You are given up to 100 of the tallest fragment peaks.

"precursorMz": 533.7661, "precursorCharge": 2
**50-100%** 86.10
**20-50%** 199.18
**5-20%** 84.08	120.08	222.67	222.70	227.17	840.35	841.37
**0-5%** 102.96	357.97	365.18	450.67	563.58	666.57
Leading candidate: LLAESGMSMK (about even, 60%); something else (about even, 40%)
Measured neutral mass: 1065.518 Da
Assignments: 84.08 Imm-K-NH3, 86.10 Imm-L/I, 199.18 a2, 227.17 b2, 365.18 y3, 840.35 y8

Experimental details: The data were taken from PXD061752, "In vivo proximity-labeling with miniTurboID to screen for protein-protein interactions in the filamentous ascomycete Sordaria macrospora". This one is from Sordaria macrospora. Conditions of this sample: material: mycelium, biotin affinity-enriched proteins; medium: Biomalt maize medium. Digestion enzyme: trypsin. MS/MS acquired on Q Exactive HF. These are deconvoluted peaks, so an ion of higher charge, the precursor included, can appear at its 1+ m/z.